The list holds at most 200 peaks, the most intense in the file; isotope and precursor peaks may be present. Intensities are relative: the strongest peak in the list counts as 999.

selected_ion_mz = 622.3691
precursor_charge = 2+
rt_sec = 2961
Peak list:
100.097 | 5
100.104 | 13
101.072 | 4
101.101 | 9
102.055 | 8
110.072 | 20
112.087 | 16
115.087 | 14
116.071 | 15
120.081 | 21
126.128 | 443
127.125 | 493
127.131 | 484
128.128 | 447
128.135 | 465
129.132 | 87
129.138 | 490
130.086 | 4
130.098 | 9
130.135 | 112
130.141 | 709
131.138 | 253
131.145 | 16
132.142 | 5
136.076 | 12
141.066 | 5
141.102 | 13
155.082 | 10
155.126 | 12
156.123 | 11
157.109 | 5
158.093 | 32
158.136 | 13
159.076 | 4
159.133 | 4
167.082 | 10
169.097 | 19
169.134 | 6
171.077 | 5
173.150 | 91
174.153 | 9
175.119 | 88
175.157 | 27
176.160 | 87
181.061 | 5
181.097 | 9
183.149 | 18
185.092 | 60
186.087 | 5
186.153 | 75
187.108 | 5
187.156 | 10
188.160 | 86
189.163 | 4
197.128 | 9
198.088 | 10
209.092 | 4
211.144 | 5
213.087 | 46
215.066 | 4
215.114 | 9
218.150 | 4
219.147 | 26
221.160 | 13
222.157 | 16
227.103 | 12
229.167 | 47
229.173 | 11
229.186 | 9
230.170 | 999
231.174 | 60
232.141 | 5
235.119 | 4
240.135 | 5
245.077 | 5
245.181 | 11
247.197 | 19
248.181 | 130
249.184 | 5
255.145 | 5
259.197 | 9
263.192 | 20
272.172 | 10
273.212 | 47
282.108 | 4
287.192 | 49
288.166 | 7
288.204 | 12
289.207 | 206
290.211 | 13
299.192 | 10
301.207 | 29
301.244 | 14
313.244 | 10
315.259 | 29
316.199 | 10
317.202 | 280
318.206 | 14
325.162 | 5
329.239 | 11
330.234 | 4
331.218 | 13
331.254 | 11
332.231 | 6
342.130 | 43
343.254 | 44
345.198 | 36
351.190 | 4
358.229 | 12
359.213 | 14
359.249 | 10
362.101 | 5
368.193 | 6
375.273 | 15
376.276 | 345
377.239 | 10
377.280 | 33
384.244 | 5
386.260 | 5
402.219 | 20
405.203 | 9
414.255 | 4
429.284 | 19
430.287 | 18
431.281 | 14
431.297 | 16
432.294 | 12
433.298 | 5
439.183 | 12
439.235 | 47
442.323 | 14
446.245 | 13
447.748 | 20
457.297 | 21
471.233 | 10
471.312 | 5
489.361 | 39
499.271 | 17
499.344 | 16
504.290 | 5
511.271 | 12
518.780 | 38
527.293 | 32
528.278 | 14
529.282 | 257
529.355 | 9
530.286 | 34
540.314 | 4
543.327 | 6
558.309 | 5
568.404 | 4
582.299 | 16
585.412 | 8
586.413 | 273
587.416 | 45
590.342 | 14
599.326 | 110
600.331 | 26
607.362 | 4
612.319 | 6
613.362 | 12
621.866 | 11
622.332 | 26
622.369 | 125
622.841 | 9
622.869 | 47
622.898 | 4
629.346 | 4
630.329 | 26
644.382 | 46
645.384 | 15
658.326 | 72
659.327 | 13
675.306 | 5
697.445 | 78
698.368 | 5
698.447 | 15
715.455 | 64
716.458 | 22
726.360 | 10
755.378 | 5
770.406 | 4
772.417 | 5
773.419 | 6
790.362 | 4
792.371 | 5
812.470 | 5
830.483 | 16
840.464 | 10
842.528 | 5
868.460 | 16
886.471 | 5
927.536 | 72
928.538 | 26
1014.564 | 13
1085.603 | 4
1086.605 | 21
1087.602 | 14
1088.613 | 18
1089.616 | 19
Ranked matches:
  (tmt)-SPDEPIK(tmt) (0.99)
Intensity explained: 74%; Backbone bonds with an ion: 6 of 6; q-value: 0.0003; Neutral mass: 1242.724 Da
Peak assignments: 102.055 [Imm-E], 126.128 [tag reporter], 127.125 [tag reporter], 127.131 [tag reporter], 128.128 [tag reporter], 128.135 [tag reporter], 129.132 [tag reporter], 129.138 [tag reporter], 130.135 [tag reporter], 130.141 [tag reporter], 131.138 [tag reporter], 131.145 [tag reporter], 132.142 [tag reporter isotope], 230.170 [tag ion], 231.174 [tag ion isotope], 289.207 [a1], 290.211 [a1 isotope], 317.202 [b1], 318.206 [b1 isotope], 342.130 [PDE internal], 358.229 [y4^2], 359.249 [y1-NH3], 376.276 [y1], 377.280 [y1 isotope], 386.260 [a2], 414.255 [b2], 439.183 [PDEP internal], 489.361 [y2], 511.271 [b3-H2O], 529.282 [b3], 530.286 [b3 isotope], 568.404 [y3-H2O], 586.413 [y3], 587.416 [y3 isotope], 613.362 [prec-H2O^2], 622.369 [prec^2], 622.869 [prec^2 isotope], 630.329 [a4], 658.326 [b4], 659.327 [b4 isotope], 697.445 [y4-H2O], 698.447 [y4-H2O isotope], 715.455 [y4], 716.458 [y4 isotope], 755.378 [b5], 812.470 [y5-H2O], 830.483 [y5], 840.464 [a6], 868.460 [b6], 927.536 [y6], 928.538 [y6 isotope]

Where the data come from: Organism of origin: Emiliania huxleyi. The peptides result from digestion with trypsin. Note that the data were acquired on Q Exactive HF with HCD fragmentation.